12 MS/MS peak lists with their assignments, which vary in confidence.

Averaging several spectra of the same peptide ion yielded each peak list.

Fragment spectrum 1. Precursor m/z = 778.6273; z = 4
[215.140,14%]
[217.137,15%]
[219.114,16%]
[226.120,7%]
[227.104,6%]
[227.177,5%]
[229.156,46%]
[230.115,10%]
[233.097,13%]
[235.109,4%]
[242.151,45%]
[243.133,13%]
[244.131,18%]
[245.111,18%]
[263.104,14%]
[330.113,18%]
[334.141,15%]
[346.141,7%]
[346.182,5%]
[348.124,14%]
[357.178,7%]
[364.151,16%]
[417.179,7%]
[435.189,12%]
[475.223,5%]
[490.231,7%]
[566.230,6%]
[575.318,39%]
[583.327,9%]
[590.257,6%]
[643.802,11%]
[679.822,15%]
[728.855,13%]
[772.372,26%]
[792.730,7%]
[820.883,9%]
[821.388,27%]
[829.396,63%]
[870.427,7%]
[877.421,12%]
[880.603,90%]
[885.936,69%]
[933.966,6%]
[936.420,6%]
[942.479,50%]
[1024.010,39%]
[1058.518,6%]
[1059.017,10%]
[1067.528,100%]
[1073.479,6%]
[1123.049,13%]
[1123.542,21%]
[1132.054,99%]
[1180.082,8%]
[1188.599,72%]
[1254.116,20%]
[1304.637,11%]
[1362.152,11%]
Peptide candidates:
- GIAFDTMLESYILNSVAGRHDMDSLAER | 99%
Assigned peaks: int. LE-CO = 215.140, int. AF = 219.114, int. IL = 227.177, int. TM = 233.097, int. FD-CO = 235.109, b(3) = 242.151, int. LE = 243.133, int. FD = 263.104, int. DTM-H2O = 330.113, int. AFD = 334.141, int. FDT-H2O = 346.141, int. TML = 346.182, int. DTM = 348.124, int. FDT = 364.151, int. AFDT = 435.189, int. TMLE = 475.223, y(5) = 575.318, y(11)^2 = 643.802, y(13)^2 = 728.855, y(14)^2 = 772.372, y(21)^3 = 792.730, y(15)-NH3^2 = 820.883, y(7) = 821.388, y(15)^2 = 829.396, y(16)-NH3^2 = 877.421, y(16)^2 = 885.936, y(17)-NH3^2 = 933.966, y(8) = 936.420, y(17)^2 = 942.479, y(18)^2 = 1024.010, y(19)-H2O^2 = 1058.518, y(19)-NH3^2 = 1059.017, y(19)^2 = 1067.528, y(9) = 1073.479, y(20)-H2O^2 = 1123.049, y(20)-NH3^2 = 1123.542, y(20)^2 = 1132.054, y(21)-NH3^2 = 1180.082, y(21)^2 = 1188.599, y(22)^2 = 1254.116, y(23)^2 = 1304.637, y(24)^2 = 1362.152

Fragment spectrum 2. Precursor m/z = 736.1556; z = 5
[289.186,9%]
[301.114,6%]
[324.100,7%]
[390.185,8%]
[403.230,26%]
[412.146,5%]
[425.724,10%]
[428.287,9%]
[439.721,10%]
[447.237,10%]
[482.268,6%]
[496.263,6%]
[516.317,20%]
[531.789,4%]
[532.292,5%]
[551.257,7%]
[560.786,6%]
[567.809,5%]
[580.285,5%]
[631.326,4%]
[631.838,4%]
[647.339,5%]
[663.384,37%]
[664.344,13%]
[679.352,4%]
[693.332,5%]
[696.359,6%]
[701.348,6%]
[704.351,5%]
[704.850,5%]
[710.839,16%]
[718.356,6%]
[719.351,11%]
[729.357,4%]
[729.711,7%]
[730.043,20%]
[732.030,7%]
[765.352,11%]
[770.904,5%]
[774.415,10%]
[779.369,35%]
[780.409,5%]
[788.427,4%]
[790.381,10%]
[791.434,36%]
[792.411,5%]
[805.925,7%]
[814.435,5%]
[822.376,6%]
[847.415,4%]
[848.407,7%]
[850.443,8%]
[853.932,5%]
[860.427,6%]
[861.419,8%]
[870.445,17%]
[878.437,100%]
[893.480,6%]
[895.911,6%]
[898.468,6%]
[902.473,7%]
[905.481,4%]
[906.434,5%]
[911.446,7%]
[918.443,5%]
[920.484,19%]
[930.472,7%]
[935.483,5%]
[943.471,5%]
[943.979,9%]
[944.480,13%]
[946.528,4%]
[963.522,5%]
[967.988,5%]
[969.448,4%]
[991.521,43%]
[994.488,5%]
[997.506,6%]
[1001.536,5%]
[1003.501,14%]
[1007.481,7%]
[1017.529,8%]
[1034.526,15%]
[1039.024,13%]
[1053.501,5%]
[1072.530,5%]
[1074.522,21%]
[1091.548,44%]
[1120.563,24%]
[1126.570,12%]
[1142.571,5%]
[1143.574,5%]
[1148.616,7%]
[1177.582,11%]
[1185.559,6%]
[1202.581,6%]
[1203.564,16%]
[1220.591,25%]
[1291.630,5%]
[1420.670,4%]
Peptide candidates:
- GKEQHVTIPAHQVNAEFFEEGKM[Oxidation]FDGSSIGGWK | 90%
Assigned peaks: y(4) = 447.237, b(5) = 580.285, b(6) = 679.352, y(13)^2 = 693.332, b(7) = 780.409, y(15)-CH4SO^2 = 790.381, b(15)^2 = 805.925, y(15)^2 = 822.376, b(16)^2 = 870.445, b(8) = 893.480, y(16)^2 = 895.911, y(9) = 906.434, b(17)-NH3^2 = 935.483, b(17)^2 = 943.979, b(17)^2 iso1 = 944.480, y(17)^2 = 969.448, b(18)^2 = 1017.529, y(10) = 1053.501

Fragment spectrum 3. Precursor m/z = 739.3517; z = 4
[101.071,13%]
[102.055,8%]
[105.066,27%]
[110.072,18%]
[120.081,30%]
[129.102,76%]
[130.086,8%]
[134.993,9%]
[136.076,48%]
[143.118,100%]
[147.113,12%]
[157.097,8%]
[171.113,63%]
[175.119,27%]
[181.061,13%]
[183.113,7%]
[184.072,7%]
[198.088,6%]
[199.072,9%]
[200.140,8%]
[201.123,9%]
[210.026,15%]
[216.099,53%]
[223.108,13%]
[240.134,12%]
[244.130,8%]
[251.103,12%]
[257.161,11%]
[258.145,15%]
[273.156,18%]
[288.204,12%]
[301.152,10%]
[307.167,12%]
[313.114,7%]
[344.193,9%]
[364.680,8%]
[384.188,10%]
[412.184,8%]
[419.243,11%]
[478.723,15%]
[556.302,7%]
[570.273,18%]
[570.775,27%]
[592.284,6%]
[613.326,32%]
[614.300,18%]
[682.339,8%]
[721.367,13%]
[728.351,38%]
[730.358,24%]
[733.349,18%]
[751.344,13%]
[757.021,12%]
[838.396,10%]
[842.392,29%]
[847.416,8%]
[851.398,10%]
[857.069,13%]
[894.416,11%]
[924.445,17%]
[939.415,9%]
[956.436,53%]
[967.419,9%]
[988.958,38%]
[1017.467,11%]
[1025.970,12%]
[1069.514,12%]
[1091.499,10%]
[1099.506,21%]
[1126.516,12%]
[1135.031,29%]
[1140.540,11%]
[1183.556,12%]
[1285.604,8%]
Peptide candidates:
- GLSQGSGVAFDNEKFAYNINNN[Deamidated]GHMLR | 98%
Assigned peaks: Imm-Q = 101.071, Imm-E = 102.055, Imm-H = 110.072, Imm-F = 120.081, int. GV-CO = 129.102, Imm-Y = 136.076, a(2) = 143.118, int. GV = 157.097, b(2) = 171.113, y(1) = 175.119, int. LS-H2O = 183.113, int. SQ-H2O = 198.088, int. LS = 201.123, int. SQ = 216.099, b(3)-H2O = 240.134, int. SGV = 244.130, b(3) = 258.145, y(2) = 288.204, int. GSGV = 301.152, y(5)^2 = 307.167, y(6)^2 = 364.680, y(3) = 419.243, y(8)^2 = 478.723, y(4) = 556.302, y(10)^2 = 592.284, y(5) = 613.326, y(6) = 728.351, y(18)^3 = 733.349, y(19)^3 = 757.021, y(14)-NH3^2 = 838.396, y(7) = 842.392, y(23)^3 = 857.069, y(8)-NH3 = 939.415, y(8) = 956.436, y(17)-NH3^2 = 1017.467, y(17)^2 = 1025.970, y(9) = 1069.514, y(18)^2 = 1099.506, y(19)-NH3^2 = 1126.516, y(19)^2 = 1135.031, y(10) = 1183.556

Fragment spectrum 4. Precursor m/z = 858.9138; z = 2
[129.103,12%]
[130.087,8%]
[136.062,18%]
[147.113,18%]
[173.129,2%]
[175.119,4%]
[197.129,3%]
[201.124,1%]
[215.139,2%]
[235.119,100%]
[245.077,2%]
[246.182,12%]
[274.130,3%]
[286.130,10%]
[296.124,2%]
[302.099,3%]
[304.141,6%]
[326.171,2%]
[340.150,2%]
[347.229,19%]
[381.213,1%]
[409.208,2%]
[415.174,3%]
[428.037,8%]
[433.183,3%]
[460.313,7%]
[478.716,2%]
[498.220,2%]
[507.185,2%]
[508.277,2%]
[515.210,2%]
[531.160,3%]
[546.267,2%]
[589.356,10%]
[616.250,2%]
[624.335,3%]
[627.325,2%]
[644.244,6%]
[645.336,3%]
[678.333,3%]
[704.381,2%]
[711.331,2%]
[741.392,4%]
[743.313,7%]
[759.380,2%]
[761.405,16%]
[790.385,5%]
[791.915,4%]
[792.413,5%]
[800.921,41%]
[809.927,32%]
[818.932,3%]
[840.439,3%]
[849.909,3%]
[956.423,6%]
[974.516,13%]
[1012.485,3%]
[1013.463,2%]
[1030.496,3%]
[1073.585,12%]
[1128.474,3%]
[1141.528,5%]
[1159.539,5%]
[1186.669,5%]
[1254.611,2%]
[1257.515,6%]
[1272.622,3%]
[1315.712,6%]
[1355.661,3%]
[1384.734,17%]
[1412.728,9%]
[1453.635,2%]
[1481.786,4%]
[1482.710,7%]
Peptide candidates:
- HPS[Phospho]EIVNVGDEITVK | 99%
Assigned peaks: y(1)-H2O = 129.103, y(1)-NH3 = 130.087, y(1) = 147.113, int. TV-CO = 173.129, int. IT-H2O = 197.129, int. TV = 201.124, int. IT = 215.139, b(2) = 235.119, int. DE = 245.077, y(2) = 246.182, int. GDE = 302.099, b(3)-H3PO4 = 304.141, y(3) = 347.229, b(4)-H3PO4 = 433.183, y(4) = 460.313, b(8)^2 = 478.716, b(9)-H2O^2 = 498.220, int. PS[Phospho]EI = 507.185, b(4) = 531.160, b(5)-H3PO4 = 546.267, y(5) = 589.356, a(5) = 616.250, b(5) = 644.244, b(6)-H3PO4 = 645.336, y(6) = 704.381, y(14)-H3PO4^2 = 741.392, b(6) = 743.313, b(7)-H3PO4 = 759.380, y(7) = 761.405, y(14)^2 = 790.385, parent-H3PO4^2 = 809.927, parent-H2O^2 = 849.909, b(8) = 956.423, y(9) = 974.516, b(10)-H3PO4 = 1030.496, y(10) = 1073.585, b(10) = 1128.474, b(11)-H3PO4 = 1159.539, y(11) = 1186.669, b(11) = 1257.515, b(12)-H3PO4 = 1272.622, y(12) = 1315.712, y(13)-H3PO4 = 1384.734, b(13)-H2O = 1453.635, y(14)-H3PO4 = 1481.786, y(13) = 1482.710

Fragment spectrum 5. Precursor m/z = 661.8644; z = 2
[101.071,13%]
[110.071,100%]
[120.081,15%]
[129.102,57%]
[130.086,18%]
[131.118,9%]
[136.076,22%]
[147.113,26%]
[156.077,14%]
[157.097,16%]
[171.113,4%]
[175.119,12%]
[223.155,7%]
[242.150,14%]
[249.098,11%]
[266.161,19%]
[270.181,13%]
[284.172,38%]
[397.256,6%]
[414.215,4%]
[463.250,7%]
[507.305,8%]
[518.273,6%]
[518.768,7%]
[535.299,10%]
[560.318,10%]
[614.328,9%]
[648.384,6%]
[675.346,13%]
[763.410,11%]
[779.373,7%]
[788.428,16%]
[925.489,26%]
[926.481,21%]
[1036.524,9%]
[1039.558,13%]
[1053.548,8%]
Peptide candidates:
- GVIQHLDYLHK | 99%
Assigned peaks: Imm-Q = 101.071, Imm-H = 110.071, a(2) = 129.102, y(1)-NH3 = 130.086, Imm-Y = 136.076, y(1) = 147.113, b(2) = 157.097, int. IQ = 242.150, y(2)-H2O = 266.161, b(3) = 270.181, y(2) = 284.172, y(3) = 397.256, int. YLH = 414.215, y(7)^2 = 463.250, a(5) = 507.305, b(5)-NH3 = 518.273, y(8)-NH3^2 = 518.768, b(5) = 535.299, y(4) = 560.318, b(6) = 648.384, y(5) = 675.346, b(7) = 763.410, y(6) = 788.428, y(7) = 925.489, b(8) = 926.481, y(8)-NH3 = 1036.524, b(9) = 1039.558, y(8) = 1053.548

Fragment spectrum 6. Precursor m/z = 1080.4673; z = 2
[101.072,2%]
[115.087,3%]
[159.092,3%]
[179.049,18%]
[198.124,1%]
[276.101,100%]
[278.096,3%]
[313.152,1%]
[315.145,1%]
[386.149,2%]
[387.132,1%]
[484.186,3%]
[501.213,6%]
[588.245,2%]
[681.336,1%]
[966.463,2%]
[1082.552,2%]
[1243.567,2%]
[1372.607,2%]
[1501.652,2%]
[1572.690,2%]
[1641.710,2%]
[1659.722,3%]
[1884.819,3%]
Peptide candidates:
- GNWQLVMHNYEEASPQPC[Carbamidomethyl] | 90%
Assigned peaks: Imm-Q = 101.072, Imm-W = 159.092, y(1) = 179.049, y(2) = 276.101, int. SPQ = 313.152, int. WQ = 315.145, y(3)-H2O = 386.149, y(3)-NH3 = 387.132, y(4)-NH3 = 484.186, y(4) = 501.213, y(5) = 588.245, b(6)-NH3 = 681.336, b(8) = 966.463, b(10) = 1243.567, b(11) = 1372.607, b(12) = 1501.652, b(13) = 1572.690, b(14)-H2O = 1641.710, b(14) = 1659.722, b(16) = 1884.819

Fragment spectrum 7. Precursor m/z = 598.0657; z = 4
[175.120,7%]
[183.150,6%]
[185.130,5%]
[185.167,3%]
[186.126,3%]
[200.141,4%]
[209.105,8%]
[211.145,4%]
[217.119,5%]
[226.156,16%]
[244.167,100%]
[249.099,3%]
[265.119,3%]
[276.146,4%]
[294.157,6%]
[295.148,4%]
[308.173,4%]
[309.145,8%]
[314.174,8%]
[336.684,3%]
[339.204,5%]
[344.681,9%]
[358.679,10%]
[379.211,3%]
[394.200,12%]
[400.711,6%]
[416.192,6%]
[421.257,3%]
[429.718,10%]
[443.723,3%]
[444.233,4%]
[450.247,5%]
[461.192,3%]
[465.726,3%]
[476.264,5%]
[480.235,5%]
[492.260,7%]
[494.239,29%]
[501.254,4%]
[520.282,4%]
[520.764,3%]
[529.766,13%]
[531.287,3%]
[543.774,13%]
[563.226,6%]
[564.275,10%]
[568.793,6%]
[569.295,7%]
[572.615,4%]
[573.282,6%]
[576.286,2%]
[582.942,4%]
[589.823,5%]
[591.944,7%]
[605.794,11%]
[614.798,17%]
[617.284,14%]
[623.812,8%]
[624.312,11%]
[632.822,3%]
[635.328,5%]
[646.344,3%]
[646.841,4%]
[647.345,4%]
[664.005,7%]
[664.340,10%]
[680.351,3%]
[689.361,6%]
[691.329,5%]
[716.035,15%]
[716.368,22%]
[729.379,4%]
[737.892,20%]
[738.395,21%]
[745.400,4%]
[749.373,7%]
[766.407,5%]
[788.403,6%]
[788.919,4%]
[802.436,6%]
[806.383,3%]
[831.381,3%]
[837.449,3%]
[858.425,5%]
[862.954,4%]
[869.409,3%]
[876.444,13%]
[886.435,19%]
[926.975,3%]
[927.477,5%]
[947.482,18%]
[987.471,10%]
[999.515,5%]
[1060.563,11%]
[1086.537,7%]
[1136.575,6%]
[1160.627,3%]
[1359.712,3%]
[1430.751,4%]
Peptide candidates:
- GVHEGHVAAEVIAGKKHYFDPK | 99%
Assigned peaks: y(2)-H2O = 226.156, y(2) = 244.167, b(3)-H2O = 276.146, b(3) = 294.157, int. HVA = 308.173, b(6)^2 = 309.145, b(7)^2 = 358.679, int. HVAA = 379.211, b(8)^2 = 394.200, b(9)^2 = 429.718, int. HEGH = 461.192, b(10)^2 = 494.239, b(11)^2 = 543.774, int. HYFD = 563.226, b(6) = 617.284, b(14)^2 = 664.340, b(20)^3 = 716.035, b(20)^3 iso1 = 716.368, y(6) = 806.383, y(15)^2 = 837.449, b(9) = 858.425, b(10) = 987.471, b(11) = 1086.537

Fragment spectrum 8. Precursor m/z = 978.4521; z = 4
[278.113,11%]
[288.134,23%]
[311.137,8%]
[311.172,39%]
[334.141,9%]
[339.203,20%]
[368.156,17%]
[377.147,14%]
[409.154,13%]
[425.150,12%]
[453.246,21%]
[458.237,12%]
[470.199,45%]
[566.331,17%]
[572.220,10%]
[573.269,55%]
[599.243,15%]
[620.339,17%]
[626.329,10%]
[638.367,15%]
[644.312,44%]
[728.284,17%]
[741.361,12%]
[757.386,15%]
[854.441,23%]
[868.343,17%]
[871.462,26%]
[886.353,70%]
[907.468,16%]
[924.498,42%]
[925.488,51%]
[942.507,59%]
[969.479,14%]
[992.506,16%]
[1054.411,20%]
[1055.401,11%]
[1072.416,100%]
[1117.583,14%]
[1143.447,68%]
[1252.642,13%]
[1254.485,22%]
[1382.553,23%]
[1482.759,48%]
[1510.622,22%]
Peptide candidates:
- GTFPQLNLAPVNFDALFM[Oxidation]N[Deamidated]YLQQQAGEGTEEHQDA | 65%
- GTFPQLNLAPVN[Deamidated]FDALFM[Oxidation]NYLQQQAGEGTEEHQDA | 20%
Positional isomers that this scan does not fully resolve.
Assigned peaks (first sequence): b(3)-H2O = 288.134, int. PVN = 311.172, int. FDA = 334.141, int. PQL = 339.203, int. NFD = 377.147, int. PQLN = 453.246, int. PVNF = 458.237, y(4) = 470.199, int. PQLNL = 566.331, y(11)^2 = 572.220, int. PVNFD = 573.269, y(5) = 599.243, b(6)-H2O = 626.329, int. PVNFDA = 644.312, y(6) = 728.284, b(7)-NH3 = 741.361, b(8)-NH3 = 854.441, y(8)-H2O = 868.343, b(8) = 871.462, y(8) = 886.353, b(9)-H2O = 924.498, b(9)-NH3 = 925.488, b(9) = 942.507, y(10)-H2O = 1054.411, y(10)-NH3 = 1055.401, y(10) = 1072.416, y(11) = 1143.447, b(12) = 1252.642, y(12)-NH3 = 1254.485, y(13)-NH3 = 1382.553, y(14)-NH3 = 1510.622

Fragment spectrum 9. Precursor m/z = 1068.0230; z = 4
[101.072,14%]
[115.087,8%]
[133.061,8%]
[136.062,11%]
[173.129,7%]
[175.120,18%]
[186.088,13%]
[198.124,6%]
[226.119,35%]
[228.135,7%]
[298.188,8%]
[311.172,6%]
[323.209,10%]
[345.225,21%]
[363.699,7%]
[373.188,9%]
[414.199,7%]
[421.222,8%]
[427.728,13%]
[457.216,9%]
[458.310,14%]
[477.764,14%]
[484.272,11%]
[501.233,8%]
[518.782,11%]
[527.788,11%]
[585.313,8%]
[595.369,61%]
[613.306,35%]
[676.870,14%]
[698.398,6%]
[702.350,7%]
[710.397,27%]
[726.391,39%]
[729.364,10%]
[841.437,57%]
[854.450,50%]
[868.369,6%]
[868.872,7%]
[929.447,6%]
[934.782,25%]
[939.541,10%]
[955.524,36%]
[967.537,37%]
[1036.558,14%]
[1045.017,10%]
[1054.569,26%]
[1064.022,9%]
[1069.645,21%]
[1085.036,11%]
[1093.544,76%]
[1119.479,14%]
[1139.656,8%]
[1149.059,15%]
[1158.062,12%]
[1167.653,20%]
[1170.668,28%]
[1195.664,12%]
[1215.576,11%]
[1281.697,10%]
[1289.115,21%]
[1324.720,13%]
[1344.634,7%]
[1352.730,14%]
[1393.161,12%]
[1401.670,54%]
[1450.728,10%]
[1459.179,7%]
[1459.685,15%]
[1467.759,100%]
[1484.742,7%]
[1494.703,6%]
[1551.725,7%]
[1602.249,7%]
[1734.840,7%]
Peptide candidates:
- GRNEGVLQLSLNADPQFDEPPKESYC[Carbamidomethyl]EQIIMDHLGLR | 99%
Assigned peaks: Imm-Q = 101.072, y(1) = 175.120, int. NA = 186.088, int. PQ-CO = 198.124, int. PQ = 226.119, int. LN = 228.135, y(5)^2 = 298.188, int. PPK = 323.209, y(3) = 345.225, b(7)^2 = 363.699, int. PQF = 373.188, int. LNAD = 414.199, y(7)^2 = 421.222, b(8)^2 = 427.728, b(4) = 457.216, y(4) = 458.310, y(8)^2 = 477.764, b(9)^2 = 484.272, b(10)-H2O^2 = 518.782, b(10)^2 = 527.788, a(6) = 585.313, y(5) = 595.369, b(6) = 613.306, b(13)^2 = 676.870, a(7) = 698.398, int. PPKESY = 702.350, y(6) = 710.397, b(7) = 726.391, y(18)^3 = 729.364, y(7) = 841.437, b(8) = 854.450, y(23)^3 = 934.782, a(9) = 939.541, b(9) = 967.537, b(10)-H2O = 1036.558, y(17)^2 = 1045.017, b(10) = 1054.569, y(18)-NH3^2 = 1085.036, y(18)^2 = 1093.544, a(11) = 1139.656, y(19)-H2O^2 = 1149.059, y(19)^2 = 1158.062, b(11) = 1167.653, y(10) = 1195.664, y(20)^2 = 1215.576, b(12) = 1281.697, y(21)^2 = 1289.115, a(13) = 1324.720, y(22)-NH3^2 = 1344.634, b(13) = 1352.730, y(23)^2 = 1401.670, b(14)-NH3 = 1450.728, y(24)^2 = 1459.179, y(24)^2 iso1 = 1459.685, b(14) = 1467.759, y(12) = 1484.742, y(25)^2 = 1494.703, y(26)^2 = 1551.725, y(14) = 1734.840

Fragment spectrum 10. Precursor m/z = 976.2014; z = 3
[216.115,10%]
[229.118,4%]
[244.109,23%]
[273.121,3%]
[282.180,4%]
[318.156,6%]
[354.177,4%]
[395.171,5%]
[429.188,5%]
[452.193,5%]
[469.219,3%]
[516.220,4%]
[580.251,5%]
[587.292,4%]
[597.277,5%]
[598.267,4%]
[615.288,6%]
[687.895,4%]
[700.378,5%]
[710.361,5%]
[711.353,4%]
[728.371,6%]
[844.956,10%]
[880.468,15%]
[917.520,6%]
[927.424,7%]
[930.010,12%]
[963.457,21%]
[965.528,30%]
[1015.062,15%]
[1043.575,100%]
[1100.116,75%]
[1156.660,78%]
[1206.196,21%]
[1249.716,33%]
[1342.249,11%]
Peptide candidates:
- GWGQSVIIGVAVAGQEISTRPFQLVTGR | 90%
Assigned peaks: a(2) = 216.115, b(2) = 244.109, int. GQS = 273.121, b(4) = 429.188, b(5) = 516.220, a(6) = 587.292, b(6)-H2O = 597.277, b(6)-NH3 = 598.267, b(6) = 615.288, y(12)^2 = 687.895, a(7) = 700.378, b(7)-H2O = 710.361, b(7)-H2O iso1 = 711.353, b(7) = 728.371, y(15)^2 = 844.956, y(16)^2 = 880.468, y(8) = 917.520, y(17)^2 = 930.010, y(18)^2 = 965.528, y(19)^2 = 1015.062, y(20)^2 = 1043.575, y(21)^2 = 1100.116, y(22)^2 = 1156.660, y(23)^2 = 1206.196, y(24)^2 = 1249.716, y(26)^2 = 1342.249

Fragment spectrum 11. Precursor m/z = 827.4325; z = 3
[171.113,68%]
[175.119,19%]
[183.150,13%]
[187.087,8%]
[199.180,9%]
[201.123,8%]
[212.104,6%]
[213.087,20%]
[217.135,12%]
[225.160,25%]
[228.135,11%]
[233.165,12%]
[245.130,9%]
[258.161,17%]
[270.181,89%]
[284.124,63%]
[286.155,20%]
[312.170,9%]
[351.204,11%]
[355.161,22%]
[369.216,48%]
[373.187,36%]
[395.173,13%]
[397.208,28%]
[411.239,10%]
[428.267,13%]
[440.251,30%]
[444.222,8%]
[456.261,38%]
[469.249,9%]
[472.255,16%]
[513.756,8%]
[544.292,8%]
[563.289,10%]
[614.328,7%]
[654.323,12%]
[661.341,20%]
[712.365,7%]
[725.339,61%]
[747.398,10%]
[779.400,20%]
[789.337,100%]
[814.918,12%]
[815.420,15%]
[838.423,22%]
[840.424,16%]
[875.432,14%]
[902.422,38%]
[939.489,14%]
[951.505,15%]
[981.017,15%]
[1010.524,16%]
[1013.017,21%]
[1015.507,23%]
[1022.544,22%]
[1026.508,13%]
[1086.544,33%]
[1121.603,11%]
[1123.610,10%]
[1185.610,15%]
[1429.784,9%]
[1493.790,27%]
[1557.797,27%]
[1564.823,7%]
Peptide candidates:
- GIVWPDAIAPFQVAILPM[Oxidation]NM[Oxidation]HK | 90%
Assigned peaks: b(2) = 171.113, b(3) = 270.181, int. PDA = 284.124, int. PFQ = 373.187, y(6)^2 = 395.173, int. PDAI = 397.208, a(4) = 428.267, int. APFQ = 444.222, b(4) = 456.261, int. PFQV = 472.255, y(6)-CH4SO = 725.339, y(13)-CH4SO^2 = 747.398, y(13)^2 = 779.400, y(6) = 789.337, y(14)^2 = 814.918, y(14)^2 iso1 = 815.420, y(7)-CH4SO = 838.423, y(7) = 902.422, y(8)-CH4SO = 951.505, y(18)-CH4SO^2 = 981.017, y(18)^2 = 1013.017, y(8) = 1015.507, y(9)-CH4SO = 1022.544, y(9) = 1086.544, y(10)-CH4SO = 1121.603, y(10) = 1185.610, y(13)-CH4SO = 1493.790, y(13) = 1557.797, y(14)-CH4SO = 1564.823

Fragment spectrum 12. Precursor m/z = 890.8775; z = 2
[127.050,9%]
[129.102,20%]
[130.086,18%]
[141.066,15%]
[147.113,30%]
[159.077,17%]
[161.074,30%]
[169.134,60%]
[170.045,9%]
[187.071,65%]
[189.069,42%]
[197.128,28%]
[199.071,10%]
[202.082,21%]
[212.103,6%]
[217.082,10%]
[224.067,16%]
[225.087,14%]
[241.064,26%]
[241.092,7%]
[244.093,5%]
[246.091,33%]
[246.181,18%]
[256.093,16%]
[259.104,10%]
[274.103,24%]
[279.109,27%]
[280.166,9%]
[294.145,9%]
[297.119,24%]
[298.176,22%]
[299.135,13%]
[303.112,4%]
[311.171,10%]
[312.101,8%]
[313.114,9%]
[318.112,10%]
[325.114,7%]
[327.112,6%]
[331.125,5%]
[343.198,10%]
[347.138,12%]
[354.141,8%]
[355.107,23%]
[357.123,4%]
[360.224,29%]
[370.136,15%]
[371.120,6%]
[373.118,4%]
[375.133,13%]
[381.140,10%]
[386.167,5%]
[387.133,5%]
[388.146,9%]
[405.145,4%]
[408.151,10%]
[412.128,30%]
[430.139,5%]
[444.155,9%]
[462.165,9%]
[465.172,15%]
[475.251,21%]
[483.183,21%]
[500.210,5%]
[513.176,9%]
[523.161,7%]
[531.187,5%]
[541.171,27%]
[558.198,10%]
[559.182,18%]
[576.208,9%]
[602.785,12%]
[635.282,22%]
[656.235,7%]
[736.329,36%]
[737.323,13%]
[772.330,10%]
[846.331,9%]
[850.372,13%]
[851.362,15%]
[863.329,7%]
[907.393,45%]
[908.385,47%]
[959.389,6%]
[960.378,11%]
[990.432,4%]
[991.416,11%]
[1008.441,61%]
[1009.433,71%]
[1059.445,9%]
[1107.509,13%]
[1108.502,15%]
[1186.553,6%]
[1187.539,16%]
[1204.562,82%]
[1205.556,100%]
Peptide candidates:
- GMGESNPVTGN[Deamidated]TC[Carbamidomethyl]DNVK | 60%
- GMGESN[Deamidated]PVTGNTC[Carbamidomethyl]DNVK | 35%
Positional isomers that this scan does not fully resolve.
Assigned peaks (first sequence): y(1)-H2O = 129.102, y(1)-NH3 = 130.086, y(1) = 147.113, a(2) = 161.074, b(2) = 189.069, b(3) = 246.091, y(2) = 246.181, int. GES-H2O = 256.093, int. GES = 274.103, int. PVT-H2O = 280.166, int. PVT = 298.176, int. SNP = 299.135, int. NPV = 311.171, int. ESN-H2O = 313.114, int. MGE = 318.112, int. ESN = 331.125, y(3)-NH3 = 343.198, a(4) = 347.138, b(4)-H2O = 357.123, y(3) = 360.224, b(4) = 375.133, int. GESN = 388.146, int. MGES = 405.145, b(5)-H2O = 444.155, b(5) = 462.165, y(4) = 475.251, b(6)-H2O = 558.198, b(6)-NH3 = 559.182, b(6) = 576.208, y(5) = 635.282, b(7)-NH3 = 656.235, y(6) = 736.329, y(6) iso1 = 737.323, b(8) = 772.330, y(7) = 851.362, y(8) = 908.385, y(9)-H2O = 991.416, y(9) = 1009.433, y(10) = 1108.502, y(11)-H2O = 1187.539, y(11) = 1205.556

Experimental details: Source organism: Escherichia coli. The method of fragmentation was HCD.